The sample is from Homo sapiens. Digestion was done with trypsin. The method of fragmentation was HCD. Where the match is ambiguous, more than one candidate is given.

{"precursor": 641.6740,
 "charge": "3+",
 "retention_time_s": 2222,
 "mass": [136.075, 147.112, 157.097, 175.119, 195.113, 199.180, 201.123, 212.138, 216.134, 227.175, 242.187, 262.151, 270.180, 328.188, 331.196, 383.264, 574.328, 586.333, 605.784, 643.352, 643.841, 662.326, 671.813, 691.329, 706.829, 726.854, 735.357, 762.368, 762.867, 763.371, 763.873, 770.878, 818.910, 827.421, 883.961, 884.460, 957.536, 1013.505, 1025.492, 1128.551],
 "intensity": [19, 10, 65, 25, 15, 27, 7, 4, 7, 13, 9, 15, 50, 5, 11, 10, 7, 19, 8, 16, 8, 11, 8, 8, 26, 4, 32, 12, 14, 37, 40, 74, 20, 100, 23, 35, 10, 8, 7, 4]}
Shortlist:
* (+43.01)-LILAANRDEFYSRPSK, probability 99%
PTMs: carbamylation on the N-terminus
Monoisotopic mass: 1922.0010 Da
Mass error: -0.4 ppm
Matched intensity: 67%
Bond coverage: 9 of 15
Source protein: Transport and Golgi organization protein 2 homolog (TANGO2, Q6ICL3)
Residues: 20-35
Taxon: Homo sapiens
Peak annotations: Y immonium (136.075); y1 (147.112); b1 (157.097); int. IL-CO (199.180); y2-H2O (216.134); int. IL (227.175); a2 (242.187); b2 (270.180); y3 (331.196); b3 (383.264); y5 (574.328); y11-NH3 2+ (691.329); y12 2+ (735.357); y13-NH3 2+ (762.368); y13-NH3 2+ isotope (762.867); y13 2+ (770.878); y14-NH3 2+ (818.910); y14 2+ (827.421); y15 2+ (883.961); y7 (884.460); y8 (1013.505)